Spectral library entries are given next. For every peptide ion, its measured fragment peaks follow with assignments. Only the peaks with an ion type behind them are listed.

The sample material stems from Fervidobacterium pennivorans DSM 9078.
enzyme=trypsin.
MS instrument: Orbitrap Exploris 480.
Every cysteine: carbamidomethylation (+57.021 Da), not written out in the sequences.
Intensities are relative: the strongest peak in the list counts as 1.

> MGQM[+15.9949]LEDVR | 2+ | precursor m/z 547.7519
MZ: 158.093; int: 0.096; assignment: y1-NH3+
MZ: 161.074; int: 0.072; assignment: a2+
MZ: 175.119; int: 0.596; assignment: y1+
MZ: 189.069; int: 0.070; assignment: b2+
MZ: 274.188; int: 1.000; assignment: y2+
MZ: 317.128; int: 0.218; assignment: b3+
MZ: 389.212; int: 0.119; assignment: y3+
MZ: 444.716; int: 0.073; assignment: y7-H2O++
MZ: 518.258; int: 0.205; assignment: y4+
MZ: 631.343; int: 0.331; assignment: y5+
MZ: 714.378; int: 0.243; assignment: y6-CH4SO+
MZ: 778.379; int: 0.389; assignment: y6+
MZ: 899.458; int: 0.183; assignment: y8-CH4SO+
MZ: 963.456; int: 0.218; assignment: y8+
Probability: 99%

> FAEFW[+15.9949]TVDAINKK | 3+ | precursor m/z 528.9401
MZ: 120.081; int: 1.000; assignment: immonium F
MZ: 129.102; int: 0.252; assignment: y1-H2O+
MZ: 130.086; int: 0.032; assignment: y1-NH3+
MZ: 147.113; int: 0.057; assignment: y1+
MZ: 173.092; int: 0.038; assignment: int AE-CO
MZ: 173.128; int: 0.035; assignment: int TV-CO
MZ: 191.118; int: 0.229; assignment: a2+
MZ: 201.087; int: 0.067; assignment: int AE
MZ: 201.123; int: 0.034; assignment: int TV
MZ: 219.113; int: 0.162; assignment: b2+
MZ: 243.146; int: 0.070; assignment: int NK
MZ: 249.123; int: 0.071; assignment: int EF-CO
MZ: 259.108; int: 0.021; assignment: int EF-H2O
MZ: 275.208; int: 0.044; assignment: y2+
MZ: 277.118; int: 0.018; assignment: int EF
MZ: 300.155; int: 0.031; assignment: int DAI
MZ: 348.156; int: 0.092; assignment: b3+
MZ: 350.151; int: 0.040; assignment: int FW[+15.9949]
MZ: 372.226; int: 0.020; assignment: y3-NH3+
MZ: 389.251; int: 0.084; assignment: y3+
MZ: 495.225; int: 0.021; assignment: b4+
MZ: 502.334; int: 0.035; assignment: y4+
MZ: 536.794; int: 0.090; assignment: y9-H2O++
MZ: 573.371; int: 0.081; assignment: y5+
MZ: 671.372; int: 0.023; assignment: y6-NH3+
MZ: 688.398; int: 0.177; assignment: y6+
MZ: 787.466; int: 0.099; assignment: y7+
MZ: 888.515; int: 0.122; assignment: y8+
MZ: 1072.577; int: 0.031; assignment: y9-H2O+
Probability: 90%